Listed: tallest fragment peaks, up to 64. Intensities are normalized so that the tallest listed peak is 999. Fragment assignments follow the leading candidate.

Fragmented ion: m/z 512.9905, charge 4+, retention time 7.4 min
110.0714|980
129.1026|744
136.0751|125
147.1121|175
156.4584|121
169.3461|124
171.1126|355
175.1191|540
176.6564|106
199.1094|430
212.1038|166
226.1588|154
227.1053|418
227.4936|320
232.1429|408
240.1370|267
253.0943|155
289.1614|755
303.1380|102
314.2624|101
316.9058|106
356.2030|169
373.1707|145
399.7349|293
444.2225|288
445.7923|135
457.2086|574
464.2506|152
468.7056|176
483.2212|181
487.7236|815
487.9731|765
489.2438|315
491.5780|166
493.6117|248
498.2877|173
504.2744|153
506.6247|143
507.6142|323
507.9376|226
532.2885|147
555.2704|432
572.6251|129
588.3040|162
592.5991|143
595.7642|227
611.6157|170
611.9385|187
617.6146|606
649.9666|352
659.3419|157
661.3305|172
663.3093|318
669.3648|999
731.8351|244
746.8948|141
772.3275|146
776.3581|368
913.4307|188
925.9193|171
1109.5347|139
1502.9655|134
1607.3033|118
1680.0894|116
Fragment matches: 175.1191 [y1 +R], 289.1614 [y2 +N], 532.2885 [y4 +KD], 661.3305 [y5 +E], 776.3581 [y6 +D], 457.2086 [y7++ +H], 1109.5347 [y9 +PV], 555.2704 [y9++], 663.3093 [y11++ +SE], 731.8351 [y12++ +H], 925.9193 [y16++], 617.6146 [y16+++], 649.9666 [y17+++ +P], 487.7236 [y17++++], 199.1094 [b2 +TP], 171.1126 [a2], 373.1707 [DEK internal], 110.0714 [H immonium], 487.9731 [y17++++ iso1]
Peptide call: TPGETTHSEPVHDEKDNR
How sure: 99%
Modified residues: none
Elemental formula: C83H129N27O34
Error: +6.5 ppm
Share of listed intensity explained: 46%
Bonds covered: 11 of 17
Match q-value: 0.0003
Protein match: Marker of proliferation Ki-67 (MKI67, E1BPD7)
Protein positions: 2865-2882
Observed mass: 2047.933 Da

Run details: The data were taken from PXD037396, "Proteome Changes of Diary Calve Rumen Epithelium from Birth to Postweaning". organism=Bos taurus. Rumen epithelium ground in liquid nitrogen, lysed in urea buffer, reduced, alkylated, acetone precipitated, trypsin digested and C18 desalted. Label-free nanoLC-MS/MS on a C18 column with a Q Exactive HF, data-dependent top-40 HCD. Sample conditions: strain: Holstein; material: rumen epithelium. enzyme=trypsin. Recorded with HCD fragmentation (instrument: Q Exactive HF).